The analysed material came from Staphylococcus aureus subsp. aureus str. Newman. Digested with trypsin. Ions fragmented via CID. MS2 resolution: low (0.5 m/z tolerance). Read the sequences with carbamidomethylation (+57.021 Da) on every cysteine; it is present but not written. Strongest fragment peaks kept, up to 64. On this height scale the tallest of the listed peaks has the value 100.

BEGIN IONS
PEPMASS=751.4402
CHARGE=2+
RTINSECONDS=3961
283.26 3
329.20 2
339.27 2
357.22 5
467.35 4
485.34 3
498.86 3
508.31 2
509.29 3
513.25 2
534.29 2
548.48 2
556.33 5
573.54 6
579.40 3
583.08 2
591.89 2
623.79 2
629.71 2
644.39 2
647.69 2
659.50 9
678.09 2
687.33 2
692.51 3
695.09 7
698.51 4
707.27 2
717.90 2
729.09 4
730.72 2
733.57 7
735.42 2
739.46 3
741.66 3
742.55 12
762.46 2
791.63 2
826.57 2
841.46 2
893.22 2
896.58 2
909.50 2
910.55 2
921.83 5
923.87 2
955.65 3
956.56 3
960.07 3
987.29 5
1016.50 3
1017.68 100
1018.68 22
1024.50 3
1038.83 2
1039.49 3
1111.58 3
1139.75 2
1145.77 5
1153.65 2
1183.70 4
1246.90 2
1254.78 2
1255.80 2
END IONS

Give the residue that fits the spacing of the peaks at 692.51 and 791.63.
Gap of 99.12 observed, consistent with residue mass 99.07 for valine (V).

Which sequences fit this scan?
IAATKPEVIFISGR
Match probability: 99%

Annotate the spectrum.
339.27 -> b4-H2O | 357.22 -> b4 | 467.35 -> b5-H2O | 485.34 -> b5 | 573.54 -> y10 2+ | 579.40 -> y5 | 659.50 -> y12 2+ | 692.51 -> y6 | 695.09 -> y13 2+ | 742.55 -> prec-H2O 2+ | 791.63 -> y7 | 1017.68 -> y9 | 1018.68 -> y9 isotope | 1145.77 -> y10 | 1183.70 -> b11 | 1246.90 -> y11

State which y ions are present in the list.
y5, y6, y7, y9, y10, y11, y12 and y13.

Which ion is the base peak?
m/z 1017.68 is assigned as y9, that is, the last 9 residues (PEVIFISGR), charge 1+.

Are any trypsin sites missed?
Count: 0.